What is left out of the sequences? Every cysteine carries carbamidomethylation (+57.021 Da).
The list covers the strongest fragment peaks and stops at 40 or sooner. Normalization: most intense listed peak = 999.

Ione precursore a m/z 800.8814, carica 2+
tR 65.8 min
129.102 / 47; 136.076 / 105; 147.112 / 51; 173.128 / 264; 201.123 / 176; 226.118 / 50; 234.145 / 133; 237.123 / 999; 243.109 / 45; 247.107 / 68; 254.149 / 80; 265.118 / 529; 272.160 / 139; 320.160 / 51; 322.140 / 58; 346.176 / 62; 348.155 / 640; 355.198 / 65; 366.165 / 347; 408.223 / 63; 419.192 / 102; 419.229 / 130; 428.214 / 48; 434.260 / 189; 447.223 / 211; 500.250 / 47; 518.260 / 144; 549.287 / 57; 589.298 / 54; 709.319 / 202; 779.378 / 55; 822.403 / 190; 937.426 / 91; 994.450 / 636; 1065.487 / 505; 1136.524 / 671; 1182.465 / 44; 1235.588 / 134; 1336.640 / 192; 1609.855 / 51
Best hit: TYTVAAGDICDSISK
Confidence in the match: 99%
Close rivals: none
Elemental formula: C67H109N17O26S; Calculated mass: 1599.7450 Da; Precursor mass error: +2.0 ppm; Matched intensity: 89%; Bond coverage: 12 of 14; Protein: Chitinase (A0A0F7SHC3); Precursor neutral mass: 1599.748 Da; Order not fixed by the main ion series: T1-Y2, S12-I13
Ion assignments: 129.102 (y1-H2O) | 136.076 (Y immonium) | 147.112 (y1) | 173.128 (TV-CO internal) | 201.123 (TV internal) | 234.145 (y2) | 237.123 (a2) | 247.107 (b2-H2O) | 254.149 (TVA-H2O internal) | 265.118 (b2) | 272.160 (TVA internal) | 348.155 (b3-H2O) | 366.165 (b3) | 434.260 (y4) | 447.223 (b4-H2O) | 518.260 (b5-H2O) | 549.287 (y5) | 589.298 (b6-H2O) | 709.319 (y6) | 822.403 (y7) | 937.426 (y8) | 994.450 (y9) | 1065.487 (y10) | 1136.524 (y11) | 1235.588 (y12) | 1336.640 (y13)

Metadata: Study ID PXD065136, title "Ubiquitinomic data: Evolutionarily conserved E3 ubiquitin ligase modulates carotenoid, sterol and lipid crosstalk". The sample under study is from Phaffia rhodozyma. The proteins had been digested by trypsin. Tandem mass spectra were obtained on Q Exactive HF-X by means of HCD fragmentation.